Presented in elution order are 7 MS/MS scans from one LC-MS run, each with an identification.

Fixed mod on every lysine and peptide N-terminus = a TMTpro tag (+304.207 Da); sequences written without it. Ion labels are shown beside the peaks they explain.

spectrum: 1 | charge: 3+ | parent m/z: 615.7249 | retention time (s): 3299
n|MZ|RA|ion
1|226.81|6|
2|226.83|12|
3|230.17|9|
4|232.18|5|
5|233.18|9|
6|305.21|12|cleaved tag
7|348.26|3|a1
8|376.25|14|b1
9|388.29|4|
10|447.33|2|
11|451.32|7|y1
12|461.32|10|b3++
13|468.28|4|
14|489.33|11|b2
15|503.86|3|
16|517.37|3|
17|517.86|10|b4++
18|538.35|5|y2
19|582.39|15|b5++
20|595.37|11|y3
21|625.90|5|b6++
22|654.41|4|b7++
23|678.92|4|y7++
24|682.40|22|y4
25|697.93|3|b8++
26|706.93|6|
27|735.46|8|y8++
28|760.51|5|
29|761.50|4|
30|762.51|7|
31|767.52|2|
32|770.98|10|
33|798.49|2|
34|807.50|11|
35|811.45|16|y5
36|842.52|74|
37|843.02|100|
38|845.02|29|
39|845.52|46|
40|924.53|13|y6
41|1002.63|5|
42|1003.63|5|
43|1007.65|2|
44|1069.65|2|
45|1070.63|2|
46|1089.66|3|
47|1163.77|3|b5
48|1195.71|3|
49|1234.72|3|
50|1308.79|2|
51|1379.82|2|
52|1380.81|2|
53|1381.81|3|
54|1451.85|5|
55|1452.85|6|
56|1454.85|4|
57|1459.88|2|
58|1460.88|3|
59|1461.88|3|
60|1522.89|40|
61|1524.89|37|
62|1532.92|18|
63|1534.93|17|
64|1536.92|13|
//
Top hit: ALKLESGSK (0.99)

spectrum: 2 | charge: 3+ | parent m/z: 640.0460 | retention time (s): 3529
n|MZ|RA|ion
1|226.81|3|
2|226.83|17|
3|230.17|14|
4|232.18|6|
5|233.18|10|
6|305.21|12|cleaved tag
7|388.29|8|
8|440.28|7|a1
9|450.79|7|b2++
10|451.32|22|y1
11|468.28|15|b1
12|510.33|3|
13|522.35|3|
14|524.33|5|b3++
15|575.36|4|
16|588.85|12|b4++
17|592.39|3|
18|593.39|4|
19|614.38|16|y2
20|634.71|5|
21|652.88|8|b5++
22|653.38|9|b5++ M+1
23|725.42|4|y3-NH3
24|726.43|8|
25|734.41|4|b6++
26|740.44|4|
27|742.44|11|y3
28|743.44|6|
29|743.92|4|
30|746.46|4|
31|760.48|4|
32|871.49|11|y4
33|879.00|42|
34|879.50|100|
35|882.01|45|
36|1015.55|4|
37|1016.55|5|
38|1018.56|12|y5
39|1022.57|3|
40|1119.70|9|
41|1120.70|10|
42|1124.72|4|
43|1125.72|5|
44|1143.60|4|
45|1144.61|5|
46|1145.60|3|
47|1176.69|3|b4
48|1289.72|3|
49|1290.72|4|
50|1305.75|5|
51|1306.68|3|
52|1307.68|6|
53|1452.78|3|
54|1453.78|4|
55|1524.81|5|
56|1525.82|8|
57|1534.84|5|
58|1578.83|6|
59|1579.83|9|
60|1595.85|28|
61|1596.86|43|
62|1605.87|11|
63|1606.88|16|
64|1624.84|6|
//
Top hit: YKFEQYK (0.99)

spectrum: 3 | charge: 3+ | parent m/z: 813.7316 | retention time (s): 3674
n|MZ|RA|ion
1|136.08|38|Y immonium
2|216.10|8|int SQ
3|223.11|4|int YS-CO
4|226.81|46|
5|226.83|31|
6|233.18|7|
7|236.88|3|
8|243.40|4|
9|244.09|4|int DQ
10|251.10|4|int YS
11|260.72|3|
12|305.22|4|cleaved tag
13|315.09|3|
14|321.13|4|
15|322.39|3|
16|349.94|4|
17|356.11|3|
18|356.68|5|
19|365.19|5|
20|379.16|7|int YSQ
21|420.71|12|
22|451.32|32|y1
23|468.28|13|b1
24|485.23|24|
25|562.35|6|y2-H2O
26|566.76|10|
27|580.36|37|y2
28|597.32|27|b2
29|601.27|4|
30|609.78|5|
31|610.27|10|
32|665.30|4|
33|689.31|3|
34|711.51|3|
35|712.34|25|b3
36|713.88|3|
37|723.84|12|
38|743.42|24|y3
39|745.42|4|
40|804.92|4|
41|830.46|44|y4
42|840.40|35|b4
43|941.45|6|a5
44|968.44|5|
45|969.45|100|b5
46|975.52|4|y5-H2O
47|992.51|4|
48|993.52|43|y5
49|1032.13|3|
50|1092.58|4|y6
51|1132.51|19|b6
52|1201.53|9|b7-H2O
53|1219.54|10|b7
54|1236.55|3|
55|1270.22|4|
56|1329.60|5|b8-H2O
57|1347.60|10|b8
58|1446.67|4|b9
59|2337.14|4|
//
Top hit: YEDQEYSQVYSYEK (0.99)

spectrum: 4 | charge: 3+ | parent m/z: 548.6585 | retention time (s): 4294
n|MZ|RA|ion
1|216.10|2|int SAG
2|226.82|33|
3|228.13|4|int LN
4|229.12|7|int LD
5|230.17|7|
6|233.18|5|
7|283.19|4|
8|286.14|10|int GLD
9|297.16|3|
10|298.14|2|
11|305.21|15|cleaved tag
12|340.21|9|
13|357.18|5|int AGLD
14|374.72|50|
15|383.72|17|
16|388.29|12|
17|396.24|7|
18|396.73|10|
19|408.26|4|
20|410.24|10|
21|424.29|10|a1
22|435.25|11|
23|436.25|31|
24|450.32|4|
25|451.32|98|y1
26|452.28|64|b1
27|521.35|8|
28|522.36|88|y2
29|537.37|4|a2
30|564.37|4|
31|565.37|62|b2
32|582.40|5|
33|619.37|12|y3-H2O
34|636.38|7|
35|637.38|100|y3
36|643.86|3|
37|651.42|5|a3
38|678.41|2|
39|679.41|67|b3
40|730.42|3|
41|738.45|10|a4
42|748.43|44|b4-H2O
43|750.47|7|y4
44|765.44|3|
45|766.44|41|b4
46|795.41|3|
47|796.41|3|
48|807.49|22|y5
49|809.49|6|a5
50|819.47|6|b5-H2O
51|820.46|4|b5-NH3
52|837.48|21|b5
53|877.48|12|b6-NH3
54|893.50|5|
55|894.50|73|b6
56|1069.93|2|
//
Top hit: FLNSAGLDAK (0.99)

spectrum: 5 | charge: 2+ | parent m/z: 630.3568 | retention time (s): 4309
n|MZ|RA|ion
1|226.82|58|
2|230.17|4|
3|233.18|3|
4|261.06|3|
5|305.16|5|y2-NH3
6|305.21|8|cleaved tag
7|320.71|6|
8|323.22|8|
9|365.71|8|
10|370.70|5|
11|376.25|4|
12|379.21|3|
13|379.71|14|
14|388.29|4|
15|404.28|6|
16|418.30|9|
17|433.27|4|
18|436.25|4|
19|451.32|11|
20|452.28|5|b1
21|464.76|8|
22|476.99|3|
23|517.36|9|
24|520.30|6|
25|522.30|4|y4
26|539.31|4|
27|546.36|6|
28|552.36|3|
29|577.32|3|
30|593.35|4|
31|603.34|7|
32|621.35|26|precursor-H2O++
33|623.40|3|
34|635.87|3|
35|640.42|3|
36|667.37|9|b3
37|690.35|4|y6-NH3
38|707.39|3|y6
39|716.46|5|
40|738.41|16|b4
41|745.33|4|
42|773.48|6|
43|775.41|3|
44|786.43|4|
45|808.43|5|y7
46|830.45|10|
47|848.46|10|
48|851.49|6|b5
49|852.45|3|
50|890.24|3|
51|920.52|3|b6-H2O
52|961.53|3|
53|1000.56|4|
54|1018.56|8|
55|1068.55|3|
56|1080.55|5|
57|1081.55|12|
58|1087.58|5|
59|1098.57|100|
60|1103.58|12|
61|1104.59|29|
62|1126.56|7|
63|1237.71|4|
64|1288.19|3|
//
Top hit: FTNALSFR (0.98)

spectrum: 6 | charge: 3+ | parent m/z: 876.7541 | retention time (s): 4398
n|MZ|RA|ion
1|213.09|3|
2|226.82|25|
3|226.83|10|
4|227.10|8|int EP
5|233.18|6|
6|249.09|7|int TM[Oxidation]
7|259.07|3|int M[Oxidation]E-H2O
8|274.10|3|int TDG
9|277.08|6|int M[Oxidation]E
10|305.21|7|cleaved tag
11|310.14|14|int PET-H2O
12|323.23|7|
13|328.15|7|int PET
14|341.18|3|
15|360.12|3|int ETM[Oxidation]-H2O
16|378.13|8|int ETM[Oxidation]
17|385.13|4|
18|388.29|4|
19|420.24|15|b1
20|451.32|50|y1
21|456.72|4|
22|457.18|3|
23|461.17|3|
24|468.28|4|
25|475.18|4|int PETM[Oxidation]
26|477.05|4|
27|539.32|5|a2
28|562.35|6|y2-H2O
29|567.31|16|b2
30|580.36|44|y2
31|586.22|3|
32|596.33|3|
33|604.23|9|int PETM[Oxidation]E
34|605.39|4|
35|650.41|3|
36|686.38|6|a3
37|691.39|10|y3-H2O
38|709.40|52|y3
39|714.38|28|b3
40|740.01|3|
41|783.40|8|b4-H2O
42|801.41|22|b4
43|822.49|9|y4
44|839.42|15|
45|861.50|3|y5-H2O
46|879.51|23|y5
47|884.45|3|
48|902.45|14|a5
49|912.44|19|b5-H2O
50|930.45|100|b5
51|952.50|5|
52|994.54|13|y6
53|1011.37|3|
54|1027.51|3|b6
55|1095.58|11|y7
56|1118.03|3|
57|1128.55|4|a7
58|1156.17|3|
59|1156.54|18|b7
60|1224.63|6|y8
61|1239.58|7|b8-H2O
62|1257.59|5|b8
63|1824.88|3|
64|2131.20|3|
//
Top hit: DFFSEPETM[Oxidation]ETDGLEEK (0.99)

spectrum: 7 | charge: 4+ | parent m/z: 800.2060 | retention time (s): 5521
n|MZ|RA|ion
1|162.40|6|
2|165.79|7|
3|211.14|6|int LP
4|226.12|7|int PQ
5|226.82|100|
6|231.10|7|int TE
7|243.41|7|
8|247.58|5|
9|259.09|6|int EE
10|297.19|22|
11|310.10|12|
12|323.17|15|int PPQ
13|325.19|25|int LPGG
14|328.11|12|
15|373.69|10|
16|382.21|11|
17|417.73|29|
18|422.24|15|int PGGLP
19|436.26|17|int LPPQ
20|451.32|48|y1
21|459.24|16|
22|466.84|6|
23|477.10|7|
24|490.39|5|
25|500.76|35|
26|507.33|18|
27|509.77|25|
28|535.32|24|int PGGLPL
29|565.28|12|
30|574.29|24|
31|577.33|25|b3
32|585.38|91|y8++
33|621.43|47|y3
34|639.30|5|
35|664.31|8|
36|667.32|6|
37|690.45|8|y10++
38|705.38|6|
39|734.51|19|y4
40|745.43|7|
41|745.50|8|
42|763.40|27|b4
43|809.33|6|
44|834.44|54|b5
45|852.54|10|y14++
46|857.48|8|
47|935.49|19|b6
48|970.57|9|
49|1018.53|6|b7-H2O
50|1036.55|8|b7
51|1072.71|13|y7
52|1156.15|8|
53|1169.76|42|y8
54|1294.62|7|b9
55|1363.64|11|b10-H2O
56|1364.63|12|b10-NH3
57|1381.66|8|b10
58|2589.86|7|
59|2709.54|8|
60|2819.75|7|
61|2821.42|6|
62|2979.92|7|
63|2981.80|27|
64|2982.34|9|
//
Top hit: SANWATTEESLPGGLPLPPQILGIK (0.99)

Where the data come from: In terms of species, the sample is from Bdellovibrio bacteriovorus HD100. Conditions of this sample: strain: HD100 and K-12 MG1655; material: cell pellet; genotype: wild type; medium: Ca/HEPES buffer. For digestion, trypsin was used. Spectra were acquired on Orbitrap Fusion Lumos.